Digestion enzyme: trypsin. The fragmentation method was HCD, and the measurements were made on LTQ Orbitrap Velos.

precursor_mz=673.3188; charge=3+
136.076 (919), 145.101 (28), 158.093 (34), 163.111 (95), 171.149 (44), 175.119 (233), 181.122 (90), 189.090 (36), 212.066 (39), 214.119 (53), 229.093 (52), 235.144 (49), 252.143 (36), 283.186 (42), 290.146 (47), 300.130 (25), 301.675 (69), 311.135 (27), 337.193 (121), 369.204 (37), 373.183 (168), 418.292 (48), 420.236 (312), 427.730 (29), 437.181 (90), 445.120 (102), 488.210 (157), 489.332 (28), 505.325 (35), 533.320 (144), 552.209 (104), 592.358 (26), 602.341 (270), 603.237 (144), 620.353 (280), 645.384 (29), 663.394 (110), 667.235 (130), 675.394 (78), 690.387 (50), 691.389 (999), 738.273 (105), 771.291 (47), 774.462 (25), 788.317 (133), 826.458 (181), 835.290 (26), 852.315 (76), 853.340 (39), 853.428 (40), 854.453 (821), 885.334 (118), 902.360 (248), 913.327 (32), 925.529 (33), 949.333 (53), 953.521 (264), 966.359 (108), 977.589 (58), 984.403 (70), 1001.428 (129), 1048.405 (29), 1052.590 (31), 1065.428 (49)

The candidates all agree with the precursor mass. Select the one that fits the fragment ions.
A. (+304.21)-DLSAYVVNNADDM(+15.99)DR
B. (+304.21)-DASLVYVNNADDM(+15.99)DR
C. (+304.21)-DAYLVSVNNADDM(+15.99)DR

(+304.21)-DLSAYVVNNADDM(+15.99)DR, labeled A. Matched ions (b and y): 16 for A, 13 for B and 12 for C.

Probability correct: 99%
Interpreted peaks: b4 = 691.389, imm. Y = 136.076, b5 = 854.453, b1 = 420.236, b3 = 620.353, b3-H2O = 602.341, b6 = 953.521, y8-CH4SO = 902.360, y1 = 175.119, a5 = 826.458, y3-CH4SO = 373.183, y4-CH4SO = 488.210, b2 = 533.320, y5-CH4SO = 603.237, y7-CH4SO = 788.317, y5 = 667.235, y9-CH4SO = 1001.428, a4 = 663.394, y8 = 966.359, y6 = 738.273, y4 = 552.209, y3 = 437.181, y7 = 852.315, y8-NH3 = 949.333, int(VN) = 214.119, int(NN) = 229.093, y9 = 1065.428, y2 = 290.146, a2 = 505.325, y1-NH3 = 158.093, a6 = 925.529, b7 = 1052.590, y9-NH3 = 1048.405, a3 = 592.358, y7-NH3 = 835.290, int(NNA) = 300.130